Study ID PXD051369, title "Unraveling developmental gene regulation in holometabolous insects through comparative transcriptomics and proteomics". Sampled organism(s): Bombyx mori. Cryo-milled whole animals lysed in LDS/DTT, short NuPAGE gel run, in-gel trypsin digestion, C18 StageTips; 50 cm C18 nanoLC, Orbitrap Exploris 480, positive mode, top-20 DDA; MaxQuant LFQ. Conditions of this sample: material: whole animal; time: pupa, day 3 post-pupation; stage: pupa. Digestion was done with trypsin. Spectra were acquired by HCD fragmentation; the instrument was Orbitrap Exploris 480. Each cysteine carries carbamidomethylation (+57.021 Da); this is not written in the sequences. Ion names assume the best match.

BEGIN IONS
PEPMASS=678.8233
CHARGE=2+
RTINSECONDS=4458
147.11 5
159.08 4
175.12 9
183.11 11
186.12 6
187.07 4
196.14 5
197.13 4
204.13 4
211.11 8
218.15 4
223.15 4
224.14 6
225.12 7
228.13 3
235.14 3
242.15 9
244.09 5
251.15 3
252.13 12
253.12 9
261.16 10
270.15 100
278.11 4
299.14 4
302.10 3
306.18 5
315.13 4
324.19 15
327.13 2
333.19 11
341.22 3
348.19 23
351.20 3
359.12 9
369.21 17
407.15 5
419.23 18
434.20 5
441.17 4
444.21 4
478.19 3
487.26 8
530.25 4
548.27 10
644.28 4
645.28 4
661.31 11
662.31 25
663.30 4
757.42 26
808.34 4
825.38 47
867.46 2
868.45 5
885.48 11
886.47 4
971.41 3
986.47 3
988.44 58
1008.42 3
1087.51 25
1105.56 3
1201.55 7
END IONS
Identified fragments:
147.11: y1
159.08: AS internal
186.12: y2-18
204.13: y2
242.15: a2
252.13: b2-18
253.12: b2-17
261.16: y3
270.15: b2
315.13: NEA internal
341.22: a3
348.19: y4
351.20: b3-18
369.21: b3
419.23: y5
478.19: YNEA internal
548.27: y6
662.31: y7
825.38: y8
971.41: y9-17
988.44: y9
1087.51: y10
1201.55: y11
Call: (+42.01)-INVYYNEASGGK
How sure: favoured
Close rivals: none